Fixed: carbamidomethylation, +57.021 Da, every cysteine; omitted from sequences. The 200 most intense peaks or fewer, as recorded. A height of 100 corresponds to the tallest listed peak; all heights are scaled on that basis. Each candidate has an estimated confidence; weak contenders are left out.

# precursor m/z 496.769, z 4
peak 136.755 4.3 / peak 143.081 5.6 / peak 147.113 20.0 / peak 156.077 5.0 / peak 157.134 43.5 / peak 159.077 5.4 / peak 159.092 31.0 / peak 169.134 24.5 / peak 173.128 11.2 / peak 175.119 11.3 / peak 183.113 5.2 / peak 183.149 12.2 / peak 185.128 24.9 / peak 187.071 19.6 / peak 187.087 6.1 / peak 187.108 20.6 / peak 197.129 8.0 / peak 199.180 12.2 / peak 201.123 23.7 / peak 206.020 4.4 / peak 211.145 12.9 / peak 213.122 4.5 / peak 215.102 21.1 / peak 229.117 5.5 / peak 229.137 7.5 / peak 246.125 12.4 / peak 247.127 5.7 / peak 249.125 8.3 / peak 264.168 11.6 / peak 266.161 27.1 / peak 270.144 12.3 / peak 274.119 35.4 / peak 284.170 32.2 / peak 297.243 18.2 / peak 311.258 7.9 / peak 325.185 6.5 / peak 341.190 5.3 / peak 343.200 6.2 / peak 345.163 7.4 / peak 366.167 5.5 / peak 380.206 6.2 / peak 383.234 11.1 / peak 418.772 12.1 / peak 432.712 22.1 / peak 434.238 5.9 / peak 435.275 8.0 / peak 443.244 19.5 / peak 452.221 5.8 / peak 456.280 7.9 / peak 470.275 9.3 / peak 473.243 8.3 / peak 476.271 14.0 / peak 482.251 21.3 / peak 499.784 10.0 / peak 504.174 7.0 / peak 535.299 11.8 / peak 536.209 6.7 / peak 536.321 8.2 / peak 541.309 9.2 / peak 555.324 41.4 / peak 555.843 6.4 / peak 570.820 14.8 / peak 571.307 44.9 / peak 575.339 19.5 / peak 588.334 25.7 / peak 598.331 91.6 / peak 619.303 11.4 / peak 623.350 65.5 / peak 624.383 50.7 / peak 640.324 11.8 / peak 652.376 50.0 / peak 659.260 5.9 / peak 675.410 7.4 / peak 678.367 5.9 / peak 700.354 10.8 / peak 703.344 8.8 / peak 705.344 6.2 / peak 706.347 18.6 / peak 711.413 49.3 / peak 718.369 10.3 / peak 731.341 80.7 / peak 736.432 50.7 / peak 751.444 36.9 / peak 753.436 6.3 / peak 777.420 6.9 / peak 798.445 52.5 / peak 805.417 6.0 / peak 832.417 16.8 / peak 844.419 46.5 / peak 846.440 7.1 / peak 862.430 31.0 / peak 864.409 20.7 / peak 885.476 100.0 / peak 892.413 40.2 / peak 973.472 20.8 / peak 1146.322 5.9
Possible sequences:
1) KVDLDCLAALSSLGASVHK (prob. 99%)
Mods: only the fixed ones
Molecular formula: C85H146N24O28S
Explained intensity: 38%
Bond coverage: 16 of 18
Protein: Adenylosuccinate lyase (NEMVEDRAFT_v1g182082, A7RUF4)
Protein positions: 245-263
Organism: Nematostella vectensis
Ion assignments:
- y9, 885.48
- y6, 598.33
- b6, 731.34
- y8, 798.45
- y7, 711.41
- b7, 844.42
- b5, 571.31
- y2, 284.17
- y2-H2O, 266.16
- y1, 147.11
- y9^2, 443.24
- y12^2, 570.82
- b2-NH3, 211.15
- y11^2, 535.30
- y3, 383.23
- y10^2, 499.78
- y4, 470.28
- y5, 541.31
- a6, 703.34
- b4, 456.28
- internal DLDC, 504.17
- b3-H2O, 325.19
- b3, 343.20
- y9-H2O^2, 434.24
- b6^2, 366.17

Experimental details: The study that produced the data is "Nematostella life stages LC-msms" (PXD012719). Source organism: Nematostella vectensis. Protease: trypsin. Recorded on Q Exactive. Note that fragments of known charge are reported as if singly charged.